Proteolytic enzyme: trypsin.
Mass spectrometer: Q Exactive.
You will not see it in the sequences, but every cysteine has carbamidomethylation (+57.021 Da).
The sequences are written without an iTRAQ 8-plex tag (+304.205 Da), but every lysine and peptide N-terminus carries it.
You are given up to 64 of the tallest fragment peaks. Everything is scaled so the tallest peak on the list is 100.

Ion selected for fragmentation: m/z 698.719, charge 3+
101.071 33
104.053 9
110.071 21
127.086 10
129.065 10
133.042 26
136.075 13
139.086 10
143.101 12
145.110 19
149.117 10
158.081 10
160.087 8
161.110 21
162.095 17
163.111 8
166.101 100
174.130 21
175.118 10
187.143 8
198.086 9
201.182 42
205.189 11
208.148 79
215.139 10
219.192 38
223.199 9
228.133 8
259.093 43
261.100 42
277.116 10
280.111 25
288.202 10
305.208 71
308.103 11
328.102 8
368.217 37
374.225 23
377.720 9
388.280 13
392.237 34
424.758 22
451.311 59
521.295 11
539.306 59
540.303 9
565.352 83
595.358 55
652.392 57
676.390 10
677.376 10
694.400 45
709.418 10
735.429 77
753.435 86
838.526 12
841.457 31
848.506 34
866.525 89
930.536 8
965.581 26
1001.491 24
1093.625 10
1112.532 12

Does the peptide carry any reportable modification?
No, nothing to report.

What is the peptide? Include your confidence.
SFLTLVQCFENK
Confidence: firm, 99%
Next best: none

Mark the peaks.
* 451.31 = y1+
* 565.35 = y2+
* 694.40 = y3+
* 841.46 = y4+
* 1001.49 = y5+
* 392.24 = b1+
* 539.31 = b2+
* 652.39 = b3+
* 753.44 = b4+
* 866.53 = b5+
* 965.58 = b6+
* 1093.63 = b7+
* 676.39 = y3-H2O+
* 677.38 = y3-NH3+
* 1112.53 = y6-NH3+
* 521.30 = b2-H2O+
* 735.43 = b4-H2O+
* 848.51 = b5-H2O+
* 838.53 = a5+
* 228.13 = int VQ
* 277.12 = int FE
* 308.10 = int CF
* 101.07 = immonium Q
* 133.04 = immonium C(cam)
* 305.21 = cleaved tag